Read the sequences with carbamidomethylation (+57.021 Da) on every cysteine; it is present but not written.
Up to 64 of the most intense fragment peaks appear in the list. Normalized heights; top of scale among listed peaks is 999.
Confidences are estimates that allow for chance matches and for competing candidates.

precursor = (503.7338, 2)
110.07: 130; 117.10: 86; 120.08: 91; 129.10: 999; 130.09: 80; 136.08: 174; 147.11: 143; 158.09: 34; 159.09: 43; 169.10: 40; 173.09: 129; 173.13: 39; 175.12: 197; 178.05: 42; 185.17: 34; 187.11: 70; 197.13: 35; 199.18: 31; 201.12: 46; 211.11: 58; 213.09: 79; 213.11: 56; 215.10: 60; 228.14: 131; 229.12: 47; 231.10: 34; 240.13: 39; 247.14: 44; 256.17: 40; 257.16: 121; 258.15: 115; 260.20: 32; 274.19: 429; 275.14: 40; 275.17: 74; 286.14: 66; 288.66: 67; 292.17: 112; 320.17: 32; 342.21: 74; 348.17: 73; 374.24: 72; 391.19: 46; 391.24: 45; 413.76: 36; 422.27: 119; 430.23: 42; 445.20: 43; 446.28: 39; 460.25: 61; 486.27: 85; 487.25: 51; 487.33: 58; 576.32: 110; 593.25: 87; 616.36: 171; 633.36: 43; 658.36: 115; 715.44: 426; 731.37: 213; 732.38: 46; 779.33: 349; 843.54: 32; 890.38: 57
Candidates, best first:
1. VQWSDSER 95%
PTMs: none; Chemical formula: C42H63N13O16; Theoretical neutral mass: 1005.4516 Da; Error: +1.5 ppm; From protein: Hemoglobin, beta adult 2 (hbba2, Q6ZM12); Protein's organism: Danio rerio; Precursor neutral mass: 1005.453 Da; Order not fixed by the main ion series: V1-Q2, S4-D5, S6-E7
Interpreted peaks:
110.07: 130 ?; 117.10: 86 ?; 120.08: 91 ?; 129.10: 999 ?; 130.09: 80 ?; 136.08: 174 ?; 147.11: 143 ?; 158.09: 34 y1-17; 159.09: 43 imm(W); 169.10: 40 ?; 173.09: 129 ?; 173.13: 39 ?; 175.12: 197 y1; 178.05: 42 ?; 185.17: 34 ?; 187.11: 70 ?; 197.13: 35 ?; 199.18: 31 ?; 201.12: 46 ?; 211.11: 58 b2-17; 213.09: 79 ?; 213.11: 56 ?; 215.10: 60 ?; 228.14: 131 b2; 229.12: 47 ?; 231.10: 34 ?; 240.13: 39 ?; 247.14: 44 ?; 256.17: 40 ?; 257.16: 121 ?; 258.15: 115 ?; 260.20: 32 ?; 274.19: 429 ?; 275.14: 40 ?; 275.17: 74 ?; 286.14: 66 ?; 288.66: 67 ?; 292.17: 112 ?; 320.17: 32 ?; 342.21: 74 ?; 348.17: 73 ?; 374.24: 72 ?; 391.19: 46 y3; 391.24: 45 ?; 413.76: 36 ?; 422.27: 119 ?; 430.23: 42 ?; 445.20: 43 y7-18^2; 446.28: 39 ?; 460.25: 61 ?; 486.27: 85 ?; 487.25: 51 ?; 487.33: 58 ?; 576.32: 110 ?; 593.25: 87 y5; 616.36: 171 ?; 633.36: 43 ?; 658.36: 115 ?; 715.44: 426 ?; 731.37: 213 ?; 732.38: 46 ?; 779.33: 349 y6; 843.54: 32 ?; 890.38: 57 ?

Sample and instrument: Material from Danio rerio was analysed. The sample: material: gastrointestinal tract. Digestion: trypsin. The fragmentation method was HCD, and the measurements were made on Q Exactive HF.